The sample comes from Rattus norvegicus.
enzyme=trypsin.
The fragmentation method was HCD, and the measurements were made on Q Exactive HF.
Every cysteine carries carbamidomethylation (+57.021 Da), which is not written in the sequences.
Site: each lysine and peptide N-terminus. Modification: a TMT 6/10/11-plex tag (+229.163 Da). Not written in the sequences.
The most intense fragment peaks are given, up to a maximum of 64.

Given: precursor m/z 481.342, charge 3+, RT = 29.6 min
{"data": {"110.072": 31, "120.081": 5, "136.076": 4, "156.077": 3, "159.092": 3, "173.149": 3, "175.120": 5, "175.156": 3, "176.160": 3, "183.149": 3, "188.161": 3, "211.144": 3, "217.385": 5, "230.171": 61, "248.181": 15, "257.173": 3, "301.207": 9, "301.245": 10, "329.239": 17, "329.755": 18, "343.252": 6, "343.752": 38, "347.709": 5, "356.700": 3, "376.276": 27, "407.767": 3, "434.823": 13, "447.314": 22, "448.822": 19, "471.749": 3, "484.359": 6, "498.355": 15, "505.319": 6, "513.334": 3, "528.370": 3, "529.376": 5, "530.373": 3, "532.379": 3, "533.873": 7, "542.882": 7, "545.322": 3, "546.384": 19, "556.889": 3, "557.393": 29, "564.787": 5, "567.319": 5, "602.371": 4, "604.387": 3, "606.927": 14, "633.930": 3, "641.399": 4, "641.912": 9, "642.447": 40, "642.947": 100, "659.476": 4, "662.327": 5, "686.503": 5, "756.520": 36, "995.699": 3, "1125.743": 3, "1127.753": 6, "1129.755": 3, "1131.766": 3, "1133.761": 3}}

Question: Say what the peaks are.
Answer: 376.276 [y1 +K], 447.314 [y2 +A], 546.384 [y3 +V], 659.476 [y4 +I], 756.520 [y5 +P], 557.393 [y6++ +K], 329.239 [b1 +V], 686.503 [b2 +K], 343.752 [b2++], 448.822 [b4++ +PI], 995.699 [b5 +V], 498.355 [b5++], 533.873 [b6++ +A], 528.370 [y3-H2O], 642.447 [y4-NH3], 301.245 [a1], 183.149 [int. PI-CO], 211.144 [int. PI], 230.171 [cleaved tag]

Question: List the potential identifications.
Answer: VKPIVAK
Estimated confidence: 99%

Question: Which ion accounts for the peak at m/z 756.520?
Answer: For m/z 756.520, the assignment is y5: the last 5 residues (PIVAK), charge 1+.

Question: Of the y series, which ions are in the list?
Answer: y1, y2, y3, y4, y5 and y6.